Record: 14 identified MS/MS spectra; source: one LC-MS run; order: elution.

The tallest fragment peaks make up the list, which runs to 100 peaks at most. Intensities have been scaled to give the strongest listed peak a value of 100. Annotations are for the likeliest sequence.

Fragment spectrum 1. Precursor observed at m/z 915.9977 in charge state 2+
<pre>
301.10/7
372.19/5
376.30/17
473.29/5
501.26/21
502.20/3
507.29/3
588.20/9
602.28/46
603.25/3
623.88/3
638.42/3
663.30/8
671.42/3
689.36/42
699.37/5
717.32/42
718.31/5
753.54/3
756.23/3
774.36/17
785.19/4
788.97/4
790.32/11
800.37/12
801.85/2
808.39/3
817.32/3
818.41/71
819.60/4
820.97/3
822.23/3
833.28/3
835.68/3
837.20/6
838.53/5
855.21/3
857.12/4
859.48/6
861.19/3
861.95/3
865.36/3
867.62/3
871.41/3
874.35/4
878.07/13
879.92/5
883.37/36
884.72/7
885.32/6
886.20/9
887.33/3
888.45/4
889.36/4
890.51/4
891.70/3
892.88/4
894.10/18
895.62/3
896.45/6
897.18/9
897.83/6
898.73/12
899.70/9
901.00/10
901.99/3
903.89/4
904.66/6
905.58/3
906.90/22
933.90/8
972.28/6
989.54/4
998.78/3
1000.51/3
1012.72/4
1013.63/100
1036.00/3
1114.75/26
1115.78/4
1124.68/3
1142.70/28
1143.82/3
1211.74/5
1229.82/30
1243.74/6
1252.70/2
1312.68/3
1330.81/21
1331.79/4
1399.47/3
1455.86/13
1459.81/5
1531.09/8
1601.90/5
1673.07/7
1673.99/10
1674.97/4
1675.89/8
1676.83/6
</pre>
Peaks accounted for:
* 376.30 = y1 +K[TMT6plex]
* 602.28 = y3 +PE
* 689.36 = y4 +S
* 859.48 = y5 +K[Acetyl]
* 1013.63 = y7 +PG
* 1114.75 = y8 +T
* 1243.74 = y9 +E
* 1330.81 = y10 +S
* 1459.81 = y11 +E
* 1531.09 = y12 +A
* 301.10 = b1 +[TMT6plex]-A
* 372.19 = b2 +A
* 501.26 = b3 +E
* 588.20 = b4 +S
* 717.32 = b5 +E
* 818.41 = b6 +T
* 1142.70 = b9 +PGK[Acetyl]
* 1229.82 = b10 +S
* 1455.86 = b12 +PE
* 671.42 = y4-H2O
* 1312.68 = y10-H2O
* 699.37 = b5-H2O
* 800.37 = b6-H2O
* 1124.68 = b9-H2O
* 1211.74 = b10-H2O
* 473.29 = a3
* 906.90 = p-H2O^2
* 502.20 = b3 M+1
* 603.25 = y3 M+1
* 718.31 = b5 M+1
* 819.60 = b6 M+1
* 1115.78 = y8 M+1
* 1143.82 = b9 M+1
* 1331.79 = y10 M+1
ID: [TMT6plex]-AAESETPGK[Acetyl]SPEK[TMT6plex] (0.99)
Taxon: Homo sapiens

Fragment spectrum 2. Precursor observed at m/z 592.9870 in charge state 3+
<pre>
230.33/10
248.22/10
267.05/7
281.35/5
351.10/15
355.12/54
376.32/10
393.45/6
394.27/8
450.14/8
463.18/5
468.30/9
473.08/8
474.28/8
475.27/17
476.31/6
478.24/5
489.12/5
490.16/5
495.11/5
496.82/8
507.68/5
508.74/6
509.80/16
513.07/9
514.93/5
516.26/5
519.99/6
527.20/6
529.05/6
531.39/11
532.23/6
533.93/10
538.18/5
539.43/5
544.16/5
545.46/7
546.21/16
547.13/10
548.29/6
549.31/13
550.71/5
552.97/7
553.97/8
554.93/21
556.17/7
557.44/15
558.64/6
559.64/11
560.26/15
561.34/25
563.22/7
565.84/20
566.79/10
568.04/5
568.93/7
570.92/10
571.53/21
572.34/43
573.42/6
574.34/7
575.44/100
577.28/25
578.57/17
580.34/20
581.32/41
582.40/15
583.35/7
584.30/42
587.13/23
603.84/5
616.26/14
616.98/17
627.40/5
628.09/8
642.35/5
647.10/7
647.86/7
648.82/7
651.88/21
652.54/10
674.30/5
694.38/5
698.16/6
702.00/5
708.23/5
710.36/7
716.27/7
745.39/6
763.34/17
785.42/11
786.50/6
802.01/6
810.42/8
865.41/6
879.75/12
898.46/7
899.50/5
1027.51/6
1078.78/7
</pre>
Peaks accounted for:
* 475.27 = y4
* 546.21 = y5 +A
* 716.27 = y6 +K[Acetyl]
* 496.82 = y8^2 +LY
* 785.42 = b5
* 898.46 = b6 +L
* 450.14 = b6^2
* 531.39 = b7^2 +Y
* 616.26 = b8^2 +K[Acetyl]
* 651.88 = b9^2 +A
* 516.26 = a3
* 587.13 = p-H2O^3
* 476.31 = y4 M+1
* 786.50 = b5 M+1
ID: [TMT6plex]-QDAQILYK[Acetyl]AGENR (0.90)
Taxon: Homo sapiens

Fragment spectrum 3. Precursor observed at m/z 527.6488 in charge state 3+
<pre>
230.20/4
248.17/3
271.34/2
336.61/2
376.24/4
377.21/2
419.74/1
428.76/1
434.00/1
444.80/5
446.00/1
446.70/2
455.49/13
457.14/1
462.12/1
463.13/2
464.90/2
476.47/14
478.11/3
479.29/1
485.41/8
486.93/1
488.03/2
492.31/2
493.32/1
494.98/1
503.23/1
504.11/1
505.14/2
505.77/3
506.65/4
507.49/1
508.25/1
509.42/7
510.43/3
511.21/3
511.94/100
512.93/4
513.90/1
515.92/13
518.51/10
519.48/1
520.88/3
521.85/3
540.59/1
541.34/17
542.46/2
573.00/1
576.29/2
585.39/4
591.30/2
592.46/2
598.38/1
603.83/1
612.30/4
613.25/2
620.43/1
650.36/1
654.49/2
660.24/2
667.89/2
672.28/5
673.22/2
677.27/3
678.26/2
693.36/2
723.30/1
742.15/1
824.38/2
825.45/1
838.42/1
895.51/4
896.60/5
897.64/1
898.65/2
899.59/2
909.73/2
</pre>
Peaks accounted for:
* 541.34 = y4
* 612.30 = y5 +A
* 455.49 = y8^2 +PSL
* 585.39 = b3 +[TMT6plex]-LNQ
* 672.28 = b4 +S
* 485.41 = b7^2 +PSL
* 520.88 = b8^2 +A
* 476.47 = b7-H2O^2
* 511.94 = b8-H2O^2
* 542.46 = y4 M+1
* 613.25 = y5 M+1
* 673.22 = b4 M+1
ID: [TMT6plex]-LNQSPSLAPVK[Acetyl]R (0.90)
Taxon: Homo sapiens

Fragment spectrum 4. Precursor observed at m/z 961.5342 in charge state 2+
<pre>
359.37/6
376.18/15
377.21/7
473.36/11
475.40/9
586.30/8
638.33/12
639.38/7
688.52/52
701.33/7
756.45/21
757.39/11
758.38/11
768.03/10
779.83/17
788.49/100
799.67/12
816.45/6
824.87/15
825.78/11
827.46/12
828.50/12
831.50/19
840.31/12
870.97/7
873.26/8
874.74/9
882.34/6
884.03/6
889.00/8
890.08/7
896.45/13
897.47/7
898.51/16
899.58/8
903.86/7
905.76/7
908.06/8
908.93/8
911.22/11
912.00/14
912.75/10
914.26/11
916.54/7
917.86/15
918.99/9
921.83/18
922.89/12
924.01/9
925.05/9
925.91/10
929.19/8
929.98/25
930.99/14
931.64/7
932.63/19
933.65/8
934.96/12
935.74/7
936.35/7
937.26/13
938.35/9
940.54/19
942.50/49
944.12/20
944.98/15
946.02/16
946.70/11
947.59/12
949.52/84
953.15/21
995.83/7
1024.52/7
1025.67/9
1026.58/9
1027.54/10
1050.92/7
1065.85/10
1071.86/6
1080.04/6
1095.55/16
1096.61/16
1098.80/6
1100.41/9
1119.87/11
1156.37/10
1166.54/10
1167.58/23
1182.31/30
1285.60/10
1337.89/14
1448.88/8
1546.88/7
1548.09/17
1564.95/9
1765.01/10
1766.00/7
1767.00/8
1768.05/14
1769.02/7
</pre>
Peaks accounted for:
* 376.18 = y1 +K[TMT6plex]
* 475.40 = y2 +V
* 638.33 = y3 +Y
* 896.45 = y5 +EE
* 1024.52 = y6 +Q
* 1095.55 = y7 +A
* 1166.54 = y8 +A
* 473.36 = b2 +[TMT6plex]-EN
* 586.30 = b3 +L
* 756.45 = b4 +K[Acetyl]
* 827.46 = b5 +A
* 898.51 = b6 +A
* 639.38 = y3 M+1
* 757.39 = b4 M+1
* 897.47 = y5 M+1
* 899.58 = b6 M+1
ID: [TMT6plex]-ENLK[Acetyl]AAQEEYVK[TMT6plex] (0.90)
Taxon: Homo sapiens

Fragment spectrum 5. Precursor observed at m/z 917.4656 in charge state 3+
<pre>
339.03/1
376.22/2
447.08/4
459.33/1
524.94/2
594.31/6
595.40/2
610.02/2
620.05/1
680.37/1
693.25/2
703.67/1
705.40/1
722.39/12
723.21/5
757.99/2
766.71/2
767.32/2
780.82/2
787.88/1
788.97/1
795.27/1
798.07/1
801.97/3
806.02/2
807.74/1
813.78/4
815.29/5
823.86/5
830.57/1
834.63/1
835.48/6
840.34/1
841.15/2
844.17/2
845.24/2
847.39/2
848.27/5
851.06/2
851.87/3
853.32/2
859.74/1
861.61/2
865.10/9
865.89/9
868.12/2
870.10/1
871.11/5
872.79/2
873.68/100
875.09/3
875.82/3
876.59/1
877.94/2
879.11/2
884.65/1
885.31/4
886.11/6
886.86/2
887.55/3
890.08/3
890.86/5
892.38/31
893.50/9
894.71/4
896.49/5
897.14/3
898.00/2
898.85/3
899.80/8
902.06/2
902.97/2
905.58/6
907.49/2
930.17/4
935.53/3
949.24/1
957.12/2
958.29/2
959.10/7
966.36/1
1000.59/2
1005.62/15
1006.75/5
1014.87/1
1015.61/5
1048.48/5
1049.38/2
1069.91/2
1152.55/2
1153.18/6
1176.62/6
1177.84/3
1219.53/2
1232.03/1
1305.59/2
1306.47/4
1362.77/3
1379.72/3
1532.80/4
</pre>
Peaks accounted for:
* 594.31 = y5
* 722.39 = y6 +Q
* 835.48 = y7 +L
* 892.38 = y8 +G
* 1005.62 = y9 +I
* 851.87 = y15^2
* 693.25 = b4
* 935.53 = b6 +NQ
* 1048.48 = b7 +L
* 1176.62 = b8 +Q
* 1305.59 = b9 +E
* 1362.77 = b10 +G
* 1532.80 = b11 +K[Acetyl]
* 823.86 = b12^2 +N
* 873.68 = b13^2 +V
* 930.17 = b14^2 +I
* 1152.55 = b18^2
* 907.49 = a6
* 899.80 = y16-H2O^2 or y16-NH3^2
* 595.40 = y5 M+1
* 723.21 = y6 M+1
* 893.50 = y8 M+1
* 1006.75 = y9 M+1
* 1049.38 = b7 M+1
ID: [TMT6plex]-NFSDNQLQEGK[Acetyl]NVIGLQM[Oxidation]GTNR (0.99)
Taxon: Homo sapiens

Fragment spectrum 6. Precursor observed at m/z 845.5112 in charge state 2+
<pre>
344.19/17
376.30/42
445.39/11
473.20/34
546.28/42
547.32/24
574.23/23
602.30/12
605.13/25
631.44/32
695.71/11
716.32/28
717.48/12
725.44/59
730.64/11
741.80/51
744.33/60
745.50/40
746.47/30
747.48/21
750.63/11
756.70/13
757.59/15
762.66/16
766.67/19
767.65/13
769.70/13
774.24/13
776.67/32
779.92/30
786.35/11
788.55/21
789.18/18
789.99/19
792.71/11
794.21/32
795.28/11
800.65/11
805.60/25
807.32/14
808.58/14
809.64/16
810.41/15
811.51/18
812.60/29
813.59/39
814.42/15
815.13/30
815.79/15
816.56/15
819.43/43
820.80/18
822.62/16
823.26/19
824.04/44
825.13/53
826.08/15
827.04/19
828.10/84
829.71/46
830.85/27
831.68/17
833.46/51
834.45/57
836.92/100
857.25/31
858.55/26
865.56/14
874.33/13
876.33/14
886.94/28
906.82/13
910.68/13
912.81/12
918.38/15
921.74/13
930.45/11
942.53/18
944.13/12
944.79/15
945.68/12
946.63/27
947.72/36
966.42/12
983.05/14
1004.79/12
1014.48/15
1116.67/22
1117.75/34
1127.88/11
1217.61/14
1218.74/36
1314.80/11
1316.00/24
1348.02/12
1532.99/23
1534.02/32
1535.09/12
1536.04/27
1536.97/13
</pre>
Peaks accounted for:
* 376.30 = y1 +K[TMT6plex]
* 746.47 = y4 +SIK[Acetyl]
* 833.46 = y5 +S
* 946.63 = y6 +L
* 1116.67 = y8 +GL
* 1217.61 = y9 +T
* 344.19 = b1 +[TMT6plex]-N
* 473.20 = b2 +E
* 574.23 = b3 +T
* 631.44 = b4 +G
* 744.33 = b5 +L
* 1314.80 = b10
* 1014.48 = b8-NH3
* 546.28 = y2 or a3
* 836.92 = p-H2O^2
ID: [TMT6plex]-NETGLLSSIK[Acetyl]K[TMT6plex] (0.99)
Taxon: Homo sapiens

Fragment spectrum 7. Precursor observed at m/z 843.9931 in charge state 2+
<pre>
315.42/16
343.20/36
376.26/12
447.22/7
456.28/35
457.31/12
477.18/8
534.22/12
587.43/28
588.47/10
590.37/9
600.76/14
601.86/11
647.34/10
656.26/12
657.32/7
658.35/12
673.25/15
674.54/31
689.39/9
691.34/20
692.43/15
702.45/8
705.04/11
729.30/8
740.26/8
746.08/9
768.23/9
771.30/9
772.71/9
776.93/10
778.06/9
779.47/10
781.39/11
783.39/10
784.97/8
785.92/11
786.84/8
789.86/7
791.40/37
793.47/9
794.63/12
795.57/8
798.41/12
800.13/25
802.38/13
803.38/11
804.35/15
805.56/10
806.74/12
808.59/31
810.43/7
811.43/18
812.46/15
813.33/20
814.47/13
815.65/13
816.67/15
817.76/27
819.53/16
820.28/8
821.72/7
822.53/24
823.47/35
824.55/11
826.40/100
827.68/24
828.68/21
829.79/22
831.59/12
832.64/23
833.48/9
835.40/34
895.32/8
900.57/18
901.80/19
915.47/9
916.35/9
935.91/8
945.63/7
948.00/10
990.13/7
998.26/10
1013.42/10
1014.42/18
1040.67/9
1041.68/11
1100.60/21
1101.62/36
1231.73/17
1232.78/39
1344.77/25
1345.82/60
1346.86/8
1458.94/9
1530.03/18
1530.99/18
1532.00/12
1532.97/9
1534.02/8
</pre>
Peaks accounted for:
* 447.22 = y5
* 534.22 = y6 +S
* 647.34 = y7 +L
* 1013.42 = y10 +K[Acetyl]PV
* 1100.60 = y11 +S
* 1231.73 = y12 +M
* 1344.77 = y13 +L
* 343.20 = b1 +[TMT6plex]-I
* 456.28 = b2 +L
* 587.43 = b3 +M
* 674.54 = b4 +S
* 1040.67 = b7 +K[Acetyl]PV
* 729.30 = y8-NH3
* 315.42 = a1 or y7-H2O^2
* 826.40 = b5-H2O or y9-NH3
* 835.40 = p-H2O^2
* 457.31 = b2 M+1
* 588.47 = b3 M+1
ID: [TMT6plex]-ILMSK[Acetyl]PVLSGGTGR (0.99)
Taxon: Homo sapiens

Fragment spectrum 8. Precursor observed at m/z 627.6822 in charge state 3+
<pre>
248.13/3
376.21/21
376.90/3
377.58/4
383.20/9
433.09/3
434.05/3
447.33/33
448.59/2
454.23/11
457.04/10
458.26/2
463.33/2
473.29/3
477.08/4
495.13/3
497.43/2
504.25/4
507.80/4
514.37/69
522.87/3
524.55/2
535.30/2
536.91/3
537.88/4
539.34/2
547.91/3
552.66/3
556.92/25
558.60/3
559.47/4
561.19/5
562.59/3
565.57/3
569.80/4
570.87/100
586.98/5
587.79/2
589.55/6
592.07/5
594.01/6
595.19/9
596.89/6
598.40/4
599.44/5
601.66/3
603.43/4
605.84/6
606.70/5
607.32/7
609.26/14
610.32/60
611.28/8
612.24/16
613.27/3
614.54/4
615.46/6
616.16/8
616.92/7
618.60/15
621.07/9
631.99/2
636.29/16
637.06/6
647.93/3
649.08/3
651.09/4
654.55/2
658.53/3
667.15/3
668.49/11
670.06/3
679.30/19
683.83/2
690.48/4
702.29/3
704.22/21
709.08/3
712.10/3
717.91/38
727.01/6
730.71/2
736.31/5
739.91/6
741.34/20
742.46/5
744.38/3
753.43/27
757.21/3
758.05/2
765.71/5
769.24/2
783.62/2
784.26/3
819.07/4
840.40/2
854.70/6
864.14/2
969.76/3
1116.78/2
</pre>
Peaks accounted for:
* 376.21 = y1 +K[TMT6plex]
* 447.33 = y2 +A
* 610.32 = y3 +Y
* 741.34 = y4 +M
* 595.19 = b3 +[TMT6plex]-LDH
* 383.20 = b4^2 +K[Acetyl]
* 457.04 = b5^2 +F
* 514.37 = b6^2 +D
* 570.87 = b7^2 +L
* 636.29 = b8^2 +M
* 717.91 = b9^2 +Y
* 753.43 = b10^2 +A
* 611.28 = y3 M+1
* 742.46 = y4 M+1
ID: [TMT6plex]-LDHK[Acetyl]FDLMYAK[TMT6plex] (0.99)

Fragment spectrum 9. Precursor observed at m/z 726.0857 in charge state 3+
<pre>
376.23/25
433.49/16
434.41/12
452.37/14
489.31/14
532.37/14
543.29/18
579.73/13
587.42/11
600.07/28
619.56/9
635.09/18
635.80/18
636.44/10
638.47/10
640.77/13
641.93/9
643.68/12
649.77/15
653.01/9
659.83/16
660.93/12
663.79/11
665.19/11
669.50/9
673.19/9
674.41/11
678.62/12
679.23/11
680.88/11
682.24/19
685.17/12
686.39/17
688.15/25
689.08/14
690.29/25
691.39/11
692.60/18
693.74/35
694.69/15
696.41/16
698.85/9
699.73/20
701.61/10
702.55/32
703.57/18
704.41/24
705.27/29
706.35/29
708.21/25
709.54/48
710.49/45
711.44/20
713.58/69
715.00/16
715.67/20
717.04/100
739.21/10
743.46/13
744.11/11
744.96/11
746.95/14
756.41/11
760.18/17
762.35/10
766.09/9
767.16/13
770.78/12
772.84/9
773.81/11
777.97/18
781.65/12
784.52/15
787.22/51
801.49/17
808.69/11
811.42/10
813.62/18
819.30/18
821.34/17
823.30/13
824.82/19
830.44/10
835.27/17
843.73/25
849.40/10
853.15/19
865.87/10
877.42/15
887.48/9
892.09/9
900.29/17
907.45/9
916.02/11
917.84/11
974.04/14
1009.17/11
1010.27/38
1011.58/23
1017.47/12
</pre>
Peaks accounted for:
* 376.23 = y1 +K[TMT6plex]
* 690.29 = y4 +SGK[Acetyl]
* 746.95 = y11^2
* 853.15 = y13^2 +VI
* 813.62 = b5
* 715.67 = b10^2
* 744.11 = b11^2 +G
* 787.22 = b12^2 +S
* 691.39 = y4 M+1
ID: [TMT6plex]-IEVIEIMTDRGSGK[Acetyl]K[TMT6plex] (0.90)

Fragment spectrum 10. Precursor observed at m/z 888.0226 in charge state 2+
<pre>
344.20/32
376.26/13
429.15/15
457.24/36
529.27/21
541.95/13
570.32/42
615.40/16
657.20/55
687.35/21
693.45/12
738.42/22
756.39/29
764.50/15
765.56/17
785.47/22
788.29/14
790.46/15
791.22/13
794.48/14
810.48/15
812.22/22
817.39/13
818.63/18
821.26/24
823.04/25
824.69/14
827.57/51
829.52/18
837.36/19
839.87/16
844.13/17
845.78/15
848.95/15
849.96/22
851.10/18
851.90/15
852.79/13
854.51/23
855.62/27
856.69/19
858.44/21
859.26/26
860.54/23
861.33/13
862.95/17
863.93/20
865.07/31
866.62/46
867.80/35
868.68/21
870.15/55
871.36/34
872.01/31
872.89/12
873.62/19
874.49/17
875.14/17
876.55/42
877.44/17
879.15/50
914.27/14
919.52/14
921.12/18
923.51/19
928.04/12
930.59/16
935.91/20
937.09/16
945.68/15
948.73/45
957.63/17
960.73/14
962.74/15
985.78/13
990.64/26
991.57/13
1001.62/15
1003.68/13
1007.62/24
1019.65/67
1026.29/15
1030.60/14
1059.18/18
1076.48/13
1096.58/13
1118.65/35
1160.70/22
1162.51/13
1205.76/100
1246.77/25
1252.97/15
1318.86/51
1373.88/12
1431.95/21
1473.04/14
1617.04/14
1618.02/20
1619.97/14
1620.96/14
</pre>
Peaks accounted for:
* 615.40 = y6
* 785.47 = y7 +K[Acetyl]
* 948.73 = y8 +Y
* 1019.65 = y9 +A
* 1118.65 = y10 +V
* 1205.76 = y11 +S
* 1318.86 = y12 +L
* 1431.95 = y13 +L
* 344.20 = b1 +[TMT6plex]-N
* 457.24 = b2 +L
* 570.32 = b3 +L
* 657.20 = b4 +S
* 756.39 = b5 +V
* 827.57 = b6 +A
* 990.64 = b7 +Y
* 1160.70 = b8 +K[Acetyl]
* 1373.88 = b10 +NV
* 1473.04 = b11 +V
* 738.42 = b5-H2O
* 810.48 = b6-NH3
* 879.15 = p-H2O^2
* 991.57 = b7 M+1
ID: [TMT6plex]-NLLSVAYK[Acetyl]NVVGAR (0.99)

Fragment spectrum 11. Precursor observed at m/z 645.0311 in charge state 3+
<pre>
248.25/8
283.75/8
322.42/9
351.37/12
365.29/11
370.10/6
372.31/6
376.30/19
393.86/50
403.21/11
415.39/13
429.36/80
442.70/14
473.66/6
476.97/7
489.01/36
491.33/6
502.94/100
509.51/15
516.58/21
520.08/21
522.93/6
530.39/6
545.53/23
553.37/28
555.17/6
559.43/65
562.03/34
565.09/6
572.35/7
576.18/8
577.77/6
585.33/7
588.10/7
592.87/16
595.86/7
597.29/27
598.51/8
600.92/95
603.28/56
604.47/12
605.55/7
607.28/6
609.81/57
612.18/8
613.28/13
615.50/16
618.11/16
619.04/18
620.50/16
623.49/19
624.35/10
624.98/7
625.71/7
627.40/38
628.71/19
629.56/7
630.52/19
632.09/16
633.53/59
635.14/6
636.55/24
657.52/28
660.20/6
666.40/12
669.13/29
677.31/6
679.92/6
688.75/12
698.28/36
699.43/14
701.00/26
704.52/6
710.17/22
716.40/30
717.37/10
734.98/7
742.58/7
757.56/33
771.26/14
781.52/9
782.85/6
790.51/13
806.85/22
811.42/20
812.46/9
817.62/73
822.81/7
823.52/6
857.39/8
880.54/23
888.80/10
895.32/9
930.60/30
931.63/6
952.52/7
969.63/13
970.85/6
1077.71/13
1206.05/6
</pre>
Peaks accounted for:
* 597.29 = y5
* 698.28 = y6 +T
* 811.42 = y7 +L
* 491.33 = y8^2 +K[Acetyl]
* 520.08 = y9^2 +G
* 633.53 = y11^2 +LN
* 781.52 = b5
* 952.52 = b7 +NG
* 476.97 = b7^2
* 562.03 = b8^2 +K[Acetyl]
* 669.13 = b10^2 +LT
* 771.26 = b12^2 +GM[Oxidation]
* 806.85 = b13^2 +A
* 376.30 = y3-NH3
* 699.43 = y6 M+1
* 812.46 = y7 M+1
ID: [TMT6plex]-VIPELNGK[Acetyl]LTGM[Oxidation]AFR (0.99)
Taxon: Homo sapiens

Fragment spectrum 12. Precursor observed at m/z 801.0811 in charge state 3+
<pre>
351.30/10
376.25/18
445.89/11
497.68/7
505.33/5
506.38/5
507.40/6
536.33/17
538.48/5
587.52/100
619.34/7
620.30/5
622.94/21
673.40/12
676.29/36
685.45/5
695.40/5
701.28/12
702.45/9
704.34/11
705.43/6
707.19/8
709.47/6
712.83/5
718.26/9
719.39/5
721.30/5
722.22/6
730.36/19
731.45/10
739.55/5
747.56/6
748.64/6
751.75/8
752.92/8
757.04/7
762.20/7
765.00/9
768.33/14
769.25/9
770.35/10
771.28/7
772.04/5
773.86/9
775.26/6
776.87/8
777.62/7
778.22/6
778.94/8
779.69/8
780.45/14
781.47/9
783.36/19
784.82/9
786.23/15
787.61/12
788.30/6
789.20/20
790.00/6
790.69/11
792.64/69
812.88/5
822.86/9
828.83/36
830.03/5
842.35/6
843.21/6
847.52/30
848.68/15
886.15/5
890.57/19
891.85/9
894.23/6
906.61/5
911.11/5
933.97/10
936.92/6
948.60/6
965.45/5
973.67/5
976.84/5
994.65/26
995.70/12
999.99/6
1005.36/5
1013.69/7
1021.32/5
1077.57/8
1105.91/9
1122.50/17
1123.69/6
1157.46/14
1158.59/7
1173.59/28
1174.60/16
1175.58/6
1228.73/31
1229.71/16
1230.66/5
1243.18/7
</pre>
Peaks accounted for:
* 376.25 = y1 +K[TMT6plex]
* 536.33 = y2 +C[Carbamidomethyl]
* 673.40 = y3 +H
* 730.36 = y4 +G
* 890.57 = y5 +C[Carbamidomethyl]
* 445.89 = y5^2
* 1173.59 = y7 +PW
* 587.52 = y7^2
* 622.94 = y8^2 +A
* 704.34 = y9^2 +Y
* 891.85 = y12^2 +VEF
* 948.60 = y13^2 +L
* 619.34 = b3 +[TMT6plex]-YLL
* 847.52 = b5 +VE
* 994.65 = b6 +F
* 1228.73 = b8 +YA
* 933.97 = b13^2
* 1013.69 = b14^2 +C[Carbamidomethyl]
* 731.45 = y4 M+1
* 848.68 = b5 M+1
* 995.70 = b6 M+1
* 1174.60 = y7 M+1
* 1229.71 = b8 M+1
ID: [TMT6plex]-YLLVEFYAPWC[Carbamidomethyl]GHC[Carbamidomethyl]K[TMT6plex] (0.99)
Taxon: Homo sapiens

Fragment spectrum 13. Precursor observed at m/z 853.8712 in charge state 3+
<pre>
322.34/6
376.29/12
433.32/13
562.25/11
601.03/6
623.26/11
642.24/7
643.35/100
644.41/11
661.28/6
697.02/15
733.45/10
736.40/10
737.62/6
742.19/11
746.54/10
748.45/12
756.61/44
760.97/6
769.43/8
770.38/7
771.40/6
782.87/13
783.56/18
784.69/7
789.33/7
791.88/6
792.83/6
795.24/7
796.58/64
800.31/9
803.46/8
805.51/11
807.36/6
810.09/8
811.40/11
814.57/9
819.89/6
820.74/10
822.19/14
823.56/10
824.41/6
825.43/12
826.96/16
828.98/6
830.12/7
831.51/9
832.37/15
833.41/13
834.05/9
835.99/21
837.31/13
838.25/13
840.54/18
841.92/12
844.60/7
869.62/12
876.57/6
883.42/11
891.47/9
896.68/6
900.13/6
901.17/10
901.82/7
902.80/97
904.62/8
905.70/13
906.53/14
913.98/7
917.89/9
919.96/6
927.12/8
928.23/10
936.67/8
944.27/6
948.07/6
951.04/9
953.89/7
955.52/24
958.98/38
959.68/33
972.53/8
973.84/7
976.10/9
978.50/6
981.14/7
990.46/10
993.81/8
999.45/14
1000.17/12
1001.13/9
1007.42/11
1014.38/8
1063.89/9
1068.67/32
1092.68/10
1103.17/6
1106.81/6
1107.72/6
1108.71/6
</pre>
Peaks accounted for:
* 376.29 = y1 +K[TMT6plex]
* 643.35 = y3 +PK[Acetyl]
* 756.61 = y4 +L
* 869.62 = y5 +L
* 746.54 = y11^2
* 973.84 = y16^2
* 955.52 = b8
* 1068.67 = b9 +L
* 697.02 = b12^2 +PNI
* 760.97 = b13^2 +Q
* 796.58 = b14^2 +A
* 902.80 = b16^2 +VL
* 958.98 = b17^2 +L
* 1092.68 = b19^2 +PK[Acetyl]
* 644.41 = y3 M+1
ID: [TMT6plex]-VTIAQGGVLPNIQAVLLPK[Acetyl]K[TMT6plex] (0.90)

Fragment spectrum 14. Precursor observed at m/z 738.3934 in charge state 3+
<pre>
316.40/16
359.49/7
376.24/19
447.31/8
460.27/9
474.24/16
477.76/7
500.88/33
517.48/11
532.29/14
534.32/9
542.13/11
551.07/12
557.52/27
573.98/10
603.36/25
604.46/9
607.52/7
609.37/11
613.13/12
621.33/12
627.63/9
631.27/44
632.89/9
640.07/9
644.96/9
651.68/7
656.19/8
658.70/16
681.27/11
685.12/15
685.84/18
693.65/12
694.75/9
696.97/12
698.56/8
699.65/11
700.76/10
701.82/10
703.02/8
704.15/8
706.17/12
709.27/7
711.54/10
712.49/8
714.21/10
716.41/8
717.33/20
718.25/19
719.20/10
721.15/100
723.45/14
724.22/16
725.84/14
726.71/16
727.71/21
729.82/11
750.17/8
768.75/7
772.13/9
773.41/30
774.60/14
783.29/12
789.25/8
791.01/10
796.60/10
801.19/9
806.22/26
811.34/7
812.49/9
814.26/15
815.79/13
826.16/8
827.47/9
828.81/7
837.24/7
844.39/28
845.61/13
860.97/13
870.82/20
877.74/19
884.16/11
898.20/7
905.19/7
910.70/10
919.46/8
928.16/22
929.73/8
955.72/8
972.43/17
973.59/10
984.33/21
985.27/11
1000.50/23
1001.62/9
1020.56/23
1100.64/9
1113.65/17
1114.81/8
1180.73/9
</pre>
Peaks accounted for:
* 474.24 = y4
* 603.36 = y5 +E
* 773.41 = y6 +K[Acetyl]
* 844.39 = y7 +A
* 972.43 = y8 +Q
* 1100.64 = y9 +Q
* 551.07 = y9^2
* 607.52 = y10^2 +L
* 1000.50 = b7
* 500.88 = b7^2
* 1113.65 = b8 +L
* 557.52 = b8^2
* 621.33 = b9^2 +Q
* 721.15 = b11^2 +QA
* 806.22 = b12^2 +K[Acetyl]
* 928.16 = b14^2 +ED
* 477.76 = y8-H2O^2
* 604.46 = y5 M+1
* 774.60 = y6 M+1
* 973.59 = y8 M+1
* 1001.62 = b7 M+1
* 1114.81 = b8 M+1
ID: [TMT6plex]-LNDLEDALQQAK[Acetyl]EDLAR (0.99)
Taxon: Homo sapiens

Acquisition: The sample originates from Homo sapiens. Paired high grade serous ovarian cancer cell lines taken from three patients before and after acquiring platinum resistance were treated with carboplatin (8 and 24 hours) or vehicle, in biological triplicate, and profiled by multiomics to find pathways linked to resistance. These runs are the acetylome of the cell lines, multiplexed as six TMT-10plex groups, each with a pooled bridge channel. Cell lysates digested, acetyl-lysine peptides enriched with an antibody, TMT-10plex labelled with a pooled bridge channel, analysed by LC-MS/MS on an Orbitrap Fusion. Sample details: material: cells; health: high grade serous ovarian cancer; extract: acetyl-lysine peptide enrichment (acetylome); multiplexed conditions: cell line pairs (platinum-sensitive and resistant), carboplatin 8 h, 24 h or vehicle, plus bridge channel. The protease used was trypsin. How were the spectra acquired? On Orbitrap Fusion, using CID. Fragment tolerance: 0.5 m/z.